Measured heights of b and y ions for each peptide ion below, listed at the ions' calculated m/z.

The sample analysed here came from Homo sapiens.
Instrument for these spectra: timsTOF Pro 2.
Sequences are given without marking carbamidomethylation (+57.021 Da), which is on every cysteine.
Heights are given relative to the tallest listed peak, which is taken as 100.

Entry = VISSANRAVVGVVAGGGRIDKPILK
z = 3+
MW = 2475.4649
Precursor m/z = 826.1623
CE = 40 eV
       Ion m/z  INTENSITY (%)            ion
       260.197             60             y2
       373.281             58             y3
       470.334             88             y4
       499.293             60          b10^2
       527.804             56          b11^2
       577.338             70          b12^2
       598.429             38             y5
       612.875             73          y12^2
       690.902             84          b15^2
       789.988             82          y16^2
       799.442             65             b8
       898.510             60             b9
       940.029            100          b20^2
      1004.077             79          b21^2
      1054.600             43            b11
      1109.145             36          b23^2
      1132.663             57          y23^2
      1153.669             40            b12
      1165.687             83          b24^2
      1224.742             56            y12
      1252.737             14            b13
      1323.811             38            y13

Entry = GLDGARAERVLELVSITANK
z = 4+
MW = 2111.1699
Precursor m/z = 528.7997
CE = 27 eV
       Ion m/z  INTENSITY (%)            ion
       261.156             24             y2
       317.182             17           y6^2
       332.193             14             y3
       366.716             12           y7^2
       433.241             61             y4
       513.278             11          b10^2
       546.325             30             y5
       633.357             63             y6
       634.341             68          b12^2
       690.883            100          b13^2
       732.425              8             y7
       740.418             28          b14^2
       783.934             25          b15^2
       840.476             13          b16^2

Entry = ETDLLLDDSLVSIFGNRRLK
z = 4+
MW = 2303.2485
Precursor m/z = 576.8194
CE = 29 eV
       Ion m/z  INTENSITY (%)            ion
       346.124             26             b3
       445.770             23           y7^2
       459.209             13             b4
       502.312             23           y8^2
       545.828             47           y9^2
       572.293             13             b5
       572.399              9             y4
       595.362            100          y10^2
       651.904             49          y11^2
       685.377              9             b6
       695.420             16          y12^2
       752.933             27          y13^2
       800.404             12             b7
       810.447             26          y14^2
       866.989             13          y15^2
      1002.463              7             b9
      1301.647              6            b12

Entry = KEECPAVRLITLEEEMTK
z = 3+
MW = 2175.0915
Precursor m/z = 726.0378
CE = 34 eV
       Ion m/z  INTENSITY (%)            ion
       358.158             49           b6^2
       379.201             60             y3
       387.187             22             b3
       542.284             53           b9^2
       598.826             57          b10^2
       637.286             22             y5
       649.350             65          b11^2
       681.869             43          y11^2
       705.892             72          b12^2
       814.376             76             b7
       815.448             37          y14^2
       895.463             46          y15^2
       899.456             25          b15^2
       959.984             49          y16^2
       964.976             71          b16^2
      1015.500             87          b17^2
      1024.506            100          y17^2
      1093.545             23             y9

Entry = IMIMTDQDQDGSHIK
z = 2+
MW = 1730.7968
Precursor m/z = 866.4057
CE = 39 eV
       Ion m/z  INTENSITY (%)            ion
       245.132             91             b2
       260.197             48             y2
       358.216             90             b3
       489.256             56             b4
       541.309             72             y5
       656.336            100             y6
       705.331             67             b6
       784.395             28             y7
       833.390             68             b7
       899.422             47             y8
       948.417             80             b8
      1027.480             71             y9
      1076.475             67             b9
      1142.507             87            y10
      1243.555             55            y11
      1374.595             18            y12
      1487.679             62            y13

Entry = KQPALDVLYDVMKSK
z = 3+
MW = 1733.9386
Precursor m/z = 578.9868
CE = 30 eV
       Ion m/z  INTENSITY (%)            ion
       257.161             11             b2
       296.678             28           y5^2
       327.184             33           b6^2
       362.240             22             y3
       425.251             25             b4
       433.261             22           b8^2
       435.723             26           y7^2
       492.265             25           y8^2
       493.280             26             y4
       514.792             25           b9^2
       538.335              4             b5
       541.799             54           y9^2
       572.306             24          b10^2
       592.349             24             y5
       599.313             15          y10^2
       653.362             92             b6
       655.855             19          y11^2
       687.360             14          b12^2
       691.373             16          y12^2
       707.376             33             y6
       739.900             52          y13^2
       752.430             71             b7
       794.924             18          b14^2
       803.929              9          y14^2
       865.514             63             b8
       870.439            100             y7
       983.523             10             y8
      1028.578              6             b9
      1082.591             13             y9
      1143.604             16            b10
      1197.618             11            y10
      1242.673              6            b11
      1310.702              8            y11

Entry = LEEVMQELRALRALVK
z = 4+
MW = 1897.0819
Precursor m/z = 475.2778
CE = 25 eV
       Ion m/z  INTENSITY (%)            ion
       372.177             54             b3
       463.817            100           y8^2
       471.245             56             b4
       520.359             70           y9^2
       584.880              7          y10^2
       648.909             72          y11^2
       699.488              6             y6
       714.429             56          y12^2
       730.344             68             b6
       828.485             84          y14^2

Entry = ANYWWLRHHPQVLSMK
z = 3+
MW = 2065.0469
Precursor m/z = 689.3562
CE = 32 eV
       Ion m/z  INTENSITY (%)            ion
       278.153             39             y2
       349.151             46             b3
       365.185             80             y3
       401.728             62           y7^2
       470.258             82           y8^2
       478.269             25             y4
       535.230             31             b4
       538.787             66           y9^2
       564.280             60           b8^2
       616.838             73          y10^2
       632.810             66           b9^2
       673.380             53          y11^2
       705.396             33             y6
       721.309             39             b5
       745.365             52          b11^2
       766.419             42          y12^2
       794.900             57          b12^2
       802.449            100             y7
       834.393             16             b6
       851.442             47          b13^2
       859.459             97          y13^2
       894.958             46          b14^2
       939.508             54             y8
       940.991             48          y14^2
       960.478             65          b15^2
       990.494             29             b7
       998.012             48          y15^2
      1127.553             38             b8
      1264.612             11             b9

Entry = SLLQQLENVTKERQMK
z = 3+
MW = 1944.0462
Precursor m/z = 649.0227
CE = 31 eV
       Ion m/z  INTENSITY (%)            ion
       201.123             52             b2
       314.207             30             b3
       442.266             56             b4
       567.308             60           y9^2
       631.830             39          y10^2
       688.372             50          y11^2
       691.356             37             y5
       752.401             18          y12^2
       812.451             38             b7
       816.430             89          y13^2
       834.457             71          b14^2
       872.972            100          y14^2
       899.978             59          b15^2
       920.498             40             y7
      1025.563             26             b9
      1133.609             23             y9